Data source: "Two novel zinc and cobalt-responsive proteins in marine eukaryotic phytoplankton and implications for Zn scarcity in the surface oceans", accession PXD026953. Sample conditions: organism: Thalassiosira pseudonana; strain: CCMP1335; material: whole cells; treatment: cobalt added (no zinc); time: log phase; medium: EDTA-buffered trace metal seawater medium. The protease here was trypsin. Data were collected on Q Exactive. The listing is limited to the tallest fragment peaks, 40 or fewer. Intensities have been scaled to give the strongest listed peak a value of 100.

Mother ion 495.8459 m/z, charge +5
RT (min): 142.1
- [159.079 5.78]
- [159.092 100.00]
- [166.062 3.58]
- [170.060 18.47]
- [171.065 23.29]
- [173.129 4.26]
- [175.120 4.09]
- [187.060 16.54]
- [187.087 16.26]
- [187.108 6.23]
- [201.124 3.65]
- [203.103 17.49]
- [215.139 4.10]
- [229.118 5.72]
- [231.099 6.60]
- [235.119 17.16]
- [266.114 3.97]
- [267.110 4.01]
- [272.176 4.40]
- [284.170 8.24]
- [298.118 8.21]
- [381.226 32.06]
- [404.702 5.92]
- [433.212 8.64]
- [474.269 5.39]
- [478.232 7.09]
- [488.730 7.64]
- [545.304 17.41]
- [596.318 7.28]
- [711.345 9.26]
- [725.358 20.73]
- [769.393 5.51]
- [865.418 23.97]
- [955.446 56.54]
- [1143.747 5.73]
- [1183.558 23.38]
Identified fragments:
y2 +HK 284.170
y3 +P 381.226
y5 +NT 596.318
y6 +D 711.345
y7²⁺ +P 404.702
y8 +G 865.418
y8²⁺ 433.212
b2 +TE 231.099
b7 769.393
b9 +AD 955.446
b9²⁺ 478.232
b11 +VE 1183.558
y9-NH3²⁺ 488.730
a2 203.103
internal LD-CO 201.124
internal LD 229.118
internal PH 235.119
Imm-W 159.092
Best match: TEGRPLDADVELWQGPDNTPHK (0.90)
Calculated mass: 2474.1826 Da | Explained intensity: 67% | Bond coverage: 10 of 21 | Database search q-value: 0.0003 | Residues the ladder does not order: T1-E2, G3-D7, A8-D9, V10-E11, L12-Q14, N18-T19, H21-K22